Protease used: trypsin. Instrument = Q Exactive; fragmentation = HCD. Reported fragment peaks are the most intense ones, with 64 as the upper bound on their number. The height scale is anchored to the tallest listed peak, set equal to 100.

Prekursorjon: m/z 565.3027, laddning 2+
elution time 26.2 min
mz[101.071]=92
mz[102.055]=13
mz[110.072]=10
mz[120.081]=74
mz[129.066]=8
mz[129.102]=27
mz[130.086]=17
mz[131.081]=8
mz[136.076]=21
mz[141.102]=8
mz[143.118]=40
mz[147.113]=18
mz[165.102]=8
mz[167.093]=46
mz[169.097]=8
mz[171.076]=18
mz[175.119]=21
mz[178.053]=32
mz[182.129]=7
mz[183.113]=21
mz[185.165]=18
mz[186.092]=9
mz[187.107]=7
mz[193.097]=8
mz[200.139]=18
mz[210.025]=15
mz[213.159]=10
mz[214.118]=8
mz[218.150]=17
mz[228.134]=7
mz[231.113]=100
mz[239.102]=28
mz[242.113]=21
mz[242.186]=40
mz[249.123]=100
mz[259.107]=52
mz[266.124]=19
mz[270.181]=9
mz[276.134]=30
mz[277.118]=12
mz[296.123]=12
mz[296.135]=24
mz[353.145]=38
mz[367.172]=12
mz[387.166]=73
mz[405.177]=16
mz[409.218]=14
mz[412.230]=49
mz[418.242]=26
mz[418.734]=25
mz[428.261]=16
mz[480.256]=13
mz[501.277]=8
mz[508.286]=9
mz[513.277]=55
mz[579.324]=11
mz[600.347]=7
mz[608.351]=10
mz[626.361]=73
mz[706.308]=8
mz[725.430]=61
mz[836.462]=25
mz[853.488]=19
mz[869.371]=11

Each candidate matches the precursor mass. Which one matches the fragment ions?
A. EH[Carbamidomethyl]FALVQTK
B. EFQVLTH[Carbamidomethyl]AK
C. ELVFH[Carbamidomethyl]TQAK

B, namely EFQVLTH[Carbamidomethyl]AK.

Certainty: fairly high, 90%
Marked peaks:
| m/z | ion |
|---|---|
| 101.07 | immonium Q |
| 102.06 | a1 |
| 110.07 | immonium H |
| 120.08 | immonium F |
| 129.10 | y1-H2O |
| 130.09 | y1-NH3 |
| 147.11 | y1 |
| 185.17 | internal VL-CO |
| 200.14 | y2-H2O |
| 213.16 | internal VL |
| 218.15 | y2 |
| 228.13 | internal QV |
| 249.12 | a2 |
| 259.11 | b2-H2O |
| 266.12 | internal H[Carbamidomethyl]A |
| 276.13 | internal FQ |
| 277.12 | b2 |
| 296.14 | internal TH[Carbamidomethyl] |
| 367.17 | internal TH[Carbamidomethyl]A |
| 387.17 | b3-H2O |
| 405.18 | b3 |
| 409.22 | internal LTH[Carbamidomethyl] |
| 412.23 | y3 |
| 418.24 | y7-H2O²⁺ |
| 418.73 | y7-NH3²⁺ |
| 480.26 | internal LTH[Carbamidomethyl]A |
| 508.29 | internal VLTH[Carbamidomethyl] |
| 513.28 | y4 |
| 608.35 | y5-H2O |
| 626.36 | y5 |
| 725.43 | y6 |
| 836.46 | y7-NH3 |
| 853.49 | y7 |